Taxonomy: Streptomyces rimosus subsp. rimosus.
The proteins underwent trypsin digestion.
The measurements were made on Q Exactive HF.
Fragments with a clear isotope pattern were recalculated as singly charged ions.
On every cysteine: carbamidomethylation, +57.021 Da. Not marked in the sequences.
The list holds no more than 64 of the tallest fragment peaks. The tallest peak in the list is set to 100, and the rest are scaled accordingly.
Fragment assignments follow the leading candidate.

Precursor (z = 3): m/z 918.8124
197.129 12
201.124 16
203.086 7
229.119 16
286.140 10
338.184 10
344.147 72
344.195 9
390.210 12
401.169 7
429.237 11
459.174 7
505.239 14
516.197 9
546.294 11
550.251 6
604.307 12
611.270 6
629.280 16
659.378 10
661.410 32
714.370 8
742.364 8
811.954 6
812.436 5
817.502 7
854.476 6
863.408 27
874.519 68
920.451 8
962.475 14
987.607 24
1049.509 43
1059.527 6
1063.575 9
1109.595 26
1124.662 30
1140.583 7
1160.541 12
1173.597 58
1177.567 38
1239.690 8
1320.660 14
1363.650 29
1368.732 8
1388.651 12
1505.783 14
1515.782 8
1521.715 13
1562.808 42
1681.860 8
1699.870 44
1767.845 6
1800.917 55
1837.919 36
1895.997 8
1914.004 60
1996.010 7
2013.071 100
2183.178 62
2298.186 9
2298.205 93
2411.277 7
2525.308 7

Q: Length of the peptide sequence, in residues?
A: Residues: 25.

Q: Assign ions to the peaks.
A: 197.129 int. VP; 201.124 a2; 229.119 b2; 286.140 int. IDG; 344.147 b3; 401.169 int. DIDG; 459.174 int. DDID; 611.270 b6-H2O; 629.280 b6; 661.410 y5; 714.370 a7; 742.364 b7; 817.502 y7; 874.519 y8; 987.607 y9; 1063.575 y19++; 1124.662 y10; 1239.690 y11; 1368.732 y12; 1505.783 y13; 1562.808 y14; 1681.860 y15-H2O; 1699.870 y15; 1767.845 b16; 1800.917 y16; 1895.997 y17-H2O; 1914.004 y17; 2013.071 y18; 2183.178 y20; 2298.205 y21; 2411.277 y22

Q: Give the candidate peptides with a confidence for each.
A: {"LDDIDGIVLTHGHEDHIGGVPYLLR": "very high"}

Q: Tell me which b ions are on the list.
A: b2, b3, b6, b7 and b16.

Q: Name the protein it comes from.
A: Ribonuclease J (rnj, A0ABY3YXA4), residues 74 to 98.

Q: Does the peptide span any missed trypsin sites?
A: It has none.

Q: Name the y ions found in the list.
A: y5, y7, y8, y9, y10, y11, y12, y13, y14, y15, y16, y17, y18, y19, y20, y21 and y22.